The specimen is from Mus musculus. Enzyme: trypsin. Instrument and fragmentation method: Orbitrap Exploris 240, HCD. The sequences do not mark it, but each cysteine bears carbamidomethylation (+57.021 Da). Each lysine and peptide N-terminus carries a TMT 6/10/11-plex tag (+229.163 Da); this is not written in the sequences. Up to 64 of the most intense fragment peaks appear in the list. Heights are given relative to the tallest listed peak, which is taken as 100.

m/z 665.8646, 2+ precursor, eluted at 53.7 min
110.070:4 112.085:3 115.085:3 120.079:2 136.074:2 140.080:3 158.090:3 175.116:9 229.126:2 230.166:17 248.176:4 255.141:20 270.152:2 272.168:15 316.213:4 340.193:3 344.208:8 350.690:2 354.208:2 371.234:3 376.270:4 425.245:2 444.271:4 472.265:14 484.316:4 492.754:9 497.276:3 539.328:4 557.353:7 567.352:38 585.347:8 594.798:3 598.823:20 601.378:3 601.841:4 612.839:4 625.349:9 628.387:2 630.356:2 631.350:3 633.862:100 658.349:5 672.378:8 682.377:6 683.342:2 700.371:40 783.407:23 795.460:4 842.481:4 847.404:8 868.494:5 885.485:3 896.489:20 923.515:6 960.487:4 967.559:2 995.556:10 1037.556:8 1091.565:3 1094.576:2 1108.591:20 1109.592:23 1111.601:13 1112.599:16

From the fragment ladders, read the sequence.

The precursor appears at m/z 665.8646 with charge 2+; its neutral mass is 1329.715 Da.

y-ion series, C-terminus onward, starting at 19.018 (water plus a proton):
y1 175.116: +156.098 = R
y2 272.168: +97.052 = P
y3 371.234: +99.066 = V
y4 484.316: +113.082 = L/I
y5 631.350: +147.034 = M(+15.99)
From the final y ion to the whole peptide (MH+): 699.37 = an open gap

Reading the b ions from the N-terminus, with a proton (1.007) as the start:
b1 344.208: +343.201 = N with the terminal +229.16
b2 472.265: +128.057 = Q
b3 585.347: +113.082 = L/I
b4 700.371: +115.024 = D
b5 847.404: +147.033 = M(+15.99)
b6 960.487: +113.083 = L/I
Interval from the last b ion to the full peptide (MH+ less H2O): 352.22 = an open gap

Match = NQIDM[+15.9949]LVPR, mass (calc.) = 1329.728 Da. Telling L from I takes more than these masses.

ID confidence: firm
Annotated peaks:
R-NH3 immonium	112.085
y1-NH3	158.090
y1	175.116
cleaved tag	230.166
y2-NH3	255.141
y2	272.168
a1	316.213
b1	344.208
y3-NH3	354.208
y3	371.234
a2	444.271
b2	472.265
y4	484.316
a3	557.353
y5-CH4SO	567.352
b3	585.347
y5	631.350
prec-CH4SO++	633.862
a4	672.378
y6-CH4SO	682.377
b4-NH3	683.342
b4	700.371
b5-CH4SO	783.407
y7-CH4SO	795.460
b5	847.404
b6-CH4SO	896.489
y8-CH4SO	923.515
b6	960.487
b7-CH4SO	995.556